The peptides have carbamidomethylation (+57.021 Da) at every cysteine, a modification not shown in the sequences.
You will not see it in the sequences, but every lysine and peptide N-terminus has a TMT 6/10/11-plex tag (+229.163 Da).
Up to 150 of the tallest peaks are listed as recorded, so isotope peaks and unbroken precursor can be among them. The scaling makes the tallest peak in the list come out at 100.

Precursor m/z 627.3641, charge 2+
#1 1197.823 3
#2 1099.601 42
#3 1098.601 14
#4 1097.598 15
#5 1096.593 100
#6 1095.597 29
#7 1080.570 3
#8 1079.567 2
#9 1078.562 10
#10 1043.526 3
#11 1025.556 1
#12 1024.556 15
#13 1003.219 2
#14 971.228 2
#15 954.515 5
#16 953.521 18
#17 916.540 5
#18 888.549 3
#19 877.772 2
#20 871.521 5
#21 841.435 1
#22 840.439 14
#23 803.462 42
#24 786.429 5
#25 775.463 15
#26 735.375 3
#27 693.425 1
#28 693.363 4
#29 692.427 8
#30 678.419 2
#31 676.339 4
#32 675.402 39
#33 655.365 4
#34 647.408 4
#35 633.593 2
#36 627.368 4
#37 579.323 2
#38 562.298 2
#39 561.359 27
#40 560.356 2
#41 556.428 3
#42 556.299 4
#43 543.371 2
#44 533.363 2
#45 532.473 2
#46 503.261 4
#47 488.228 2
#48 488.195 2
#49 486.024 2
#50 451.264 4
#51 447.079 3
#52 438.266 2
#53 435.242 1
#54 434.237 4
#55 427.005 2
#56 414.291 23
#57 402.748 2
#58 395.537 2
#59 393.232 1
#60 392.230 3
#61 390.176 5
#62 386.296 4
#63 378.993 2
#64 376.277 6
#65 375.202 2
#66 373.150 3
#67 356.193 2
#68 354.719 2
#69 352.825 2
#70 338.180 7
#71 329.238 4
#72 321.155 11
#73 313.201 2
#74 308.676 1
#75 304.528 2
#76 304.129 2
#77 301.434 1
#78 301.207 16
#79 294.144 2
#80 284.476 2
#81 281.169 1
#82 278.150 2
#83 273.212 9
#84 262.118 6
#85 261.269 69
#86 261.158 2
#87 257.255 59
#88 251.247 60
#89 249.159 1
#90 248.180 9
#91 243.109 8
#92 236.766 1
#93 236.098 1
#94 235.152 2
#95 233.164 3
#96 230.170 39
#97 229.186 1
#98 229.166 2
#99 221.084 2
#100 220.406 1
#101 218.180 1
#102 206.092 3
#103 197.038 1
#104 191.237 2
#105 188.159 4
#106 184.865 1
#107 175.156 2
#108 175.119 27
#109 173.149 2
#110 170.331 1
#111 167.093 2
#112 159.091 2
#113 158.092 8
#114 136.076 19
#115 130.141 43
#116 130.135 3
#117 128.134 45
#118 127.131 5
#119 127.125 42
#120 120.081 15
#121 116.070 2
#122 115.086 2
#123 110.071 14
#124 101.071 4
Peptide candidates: {"ALFNQLYR": 0.99}
Modifications: only the fixed ones
Formula: C56[13C]4H93N14[15N]O14
Monoisotopic mass: 1252.7131 Da
Precursor error: +0.4 ppm
Share of listed intensity explained: 46%
Backbone bonds with an ion: 7 of 7
Protein match: Endonuclease/exonuclease/phosphatase domain-containing protein (MGAL_10B017030, A0A8B6C964)
Fragment annotation: 128.13 (reporter); 130.14 (reporter); 127.13 (reporter); 803.46 (b5); 675.40 (b4); 230.17 (tag ion); 561.36 (b3); 175.12 (y1); 414.29 (b2); 136.08 (imm Y); 953.52 (y7); 301.21 (b1); 120.08 (imm F); 775.46 (a5); 840.44 (y6); 321.16 (y2-NH3); 273.21 (a1); 158.09 (y1-NH3); 338.18 (y2); 127.13 (reporter); 916.54 (b6); 390.18 (FNQ internal); 786.43 (b5-NH3); 676.34 (y5-NH3); 503.26 (LFNQ internal); 386.30 (a2); 647.41 (a4); 693.36 (y5); 101.07 (imm Q); 451.26 (y3); 434.24 (y3-NH3); 130.14 (reporter); 888.55 (a6); 533.36 (a3); 562.30 (y4-NH3); 579.32 (y4); 356.19 (NQL internal); 375.20 (LFN internal); 435.24 (y3-NH3 isotope); 841.44 (y6 isotope)

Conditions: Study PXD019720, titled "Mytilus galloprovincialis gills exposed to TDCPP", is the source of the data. The sample was taken from Mytilus galloprovincialis. Sample details: run type: fraction series; material: gills; mixed conditions: control, solvent control (acetone) and TDCPP 10 µg/L at 7 and 28 days; extract: high pH reversed-phase peptide fraction; fraction: fraction 8. Enzyme used for proteolysis: trypsin. Data acquired on LTQ Orbitrap Elite.